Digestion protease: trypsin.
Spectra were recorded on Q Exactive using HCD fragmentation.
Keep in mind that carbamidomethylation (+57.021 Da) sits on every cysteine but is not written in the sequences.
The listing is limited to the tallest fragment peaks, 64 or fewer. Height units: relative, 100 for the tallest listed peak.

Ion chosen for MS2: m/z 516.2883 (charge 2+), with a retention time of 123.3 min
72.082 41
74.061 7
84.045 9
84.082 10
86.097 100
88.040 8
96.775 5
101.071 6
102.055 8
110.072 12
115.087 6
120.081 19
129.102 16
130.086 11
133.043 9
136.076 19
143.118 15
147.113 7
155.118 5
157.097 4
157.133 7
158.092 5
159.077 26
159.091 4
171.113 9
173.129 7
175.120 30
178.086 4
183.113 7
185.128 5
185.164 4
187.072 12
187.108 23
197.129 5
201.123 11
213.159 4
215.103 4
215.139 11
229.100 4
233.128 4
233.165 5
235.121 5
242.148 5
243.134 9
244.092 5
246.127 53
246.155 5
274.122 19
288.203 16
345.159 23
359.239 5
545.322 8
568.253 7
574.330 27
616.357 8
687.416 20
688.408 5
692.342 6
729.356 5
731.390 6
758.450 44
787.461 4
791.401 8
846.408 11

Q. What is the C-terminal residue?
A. R (arginine).

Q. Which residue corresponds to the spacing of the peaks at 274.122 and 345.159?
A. Difference 71.037, in line with alanine (A) (residue mass 71.037).

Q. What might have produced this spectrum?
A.
1) CLALGTQLR (98%)

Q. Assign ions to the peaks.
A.
86.097: imm L/I
246.127: a2
758.450: y7
175.120: y1
574.330: y5
159.077: internal GT
345.159: b3
687.416: y6
274.122: b2
288.203: y2
143.118: internal LG-28
171.113: internal LG
133.043: a1
84.045: imm Q-17
157.133: internal LA-28
74.061: imm T
101.071: imm Q
242.148: internal QL
185.128: internal LA
158.092: y1-17

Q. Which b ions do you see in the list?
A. b2 and b3.

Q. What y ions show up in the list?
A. y1, y2, y5, y6 and y7.